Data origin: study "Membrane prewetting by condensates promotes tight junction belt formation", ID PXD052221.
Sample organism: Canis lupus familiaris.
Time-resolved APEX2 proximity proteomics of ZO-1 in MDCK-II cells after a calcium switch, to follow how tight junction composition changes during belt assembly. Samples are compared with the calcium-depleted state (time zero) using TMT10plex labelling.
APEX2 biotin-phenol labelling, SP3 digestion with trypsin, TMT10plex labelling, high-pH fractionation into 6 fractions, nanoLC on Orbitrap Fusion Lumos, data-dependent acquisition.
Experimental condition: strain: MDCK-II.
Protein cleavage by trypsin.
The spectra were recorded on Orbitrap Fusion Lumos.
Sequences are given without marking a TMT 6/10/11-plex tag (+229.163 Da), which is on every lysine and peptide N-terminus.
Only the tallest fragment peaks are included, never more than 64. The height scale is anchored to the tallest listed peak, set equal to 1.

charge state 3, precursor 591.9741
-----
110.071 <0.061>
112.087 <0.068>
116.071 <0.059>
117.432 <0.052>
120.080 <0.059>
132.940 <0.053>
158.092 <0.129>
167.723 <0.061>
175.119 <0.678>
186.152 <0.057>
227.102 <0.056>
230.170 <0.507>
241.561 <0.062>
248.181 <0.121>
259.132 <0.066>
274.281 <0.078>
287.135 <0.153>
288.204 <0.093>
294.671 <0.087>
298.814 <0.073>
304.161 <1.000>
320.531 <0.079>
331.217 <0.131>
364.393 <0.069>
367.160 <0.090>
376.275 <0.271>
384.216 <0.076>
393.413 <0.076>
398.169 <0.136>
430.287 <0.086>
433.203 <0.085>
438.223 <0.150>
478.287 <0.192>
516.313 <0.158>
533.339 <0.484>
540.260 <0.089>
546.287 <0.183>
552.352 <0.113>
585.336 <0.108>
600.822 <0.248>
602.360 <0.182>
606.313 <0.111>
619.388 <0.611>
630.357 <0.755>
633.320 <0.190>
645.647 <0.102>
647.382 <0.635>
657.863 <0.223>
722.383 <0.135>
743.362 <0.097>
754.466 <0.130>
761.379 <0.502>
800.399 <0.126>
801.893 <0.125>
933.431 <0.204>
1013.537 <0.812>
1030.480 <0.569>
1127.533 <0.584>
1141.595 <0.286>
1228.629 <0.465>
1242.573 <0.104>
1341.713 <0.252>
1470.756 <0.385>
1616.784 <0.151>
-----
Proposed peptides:
#1 FRNPPGDQSLEER (prob. 99%)
Modified residues: only the fixed ones
Molecular formula: C73[13C]4H121N22[15N]O25
Calculated monoisotopic mass: 1772.9009 Da
Explained intensity: 72%
Bond coverage: 10 of 12
Observed mass: 1772.900 Da
Peak annotations:
- y1, 175.12
- y2, 304.16
- y3, 433.20
- y4, 546.29
- y5, 633.32
- y6, 761.38
- y8, 933.43
- y9, 1030.48
- y10, 1127.53
- b2, 533.34
- b3, 647.38
- b7, 1013.54
- b8, 1141.60
- b9, 1228.63
- b10, 1341.71
- b11, 1470.76
- b12^2, 800.40
- y1-NH3, 158.09
- y2-NH3, 287.14
- y6-H2O, 743.36
- b2-NH3, 516.31
- b3-NH3, 630.36
- a3, 619.39
- internal-PPGD, 367.16
- internal-PGDQ, 398.17
- immonium R-NH3, 112.09
- immonium F, 120.08
- tag ion, 230.17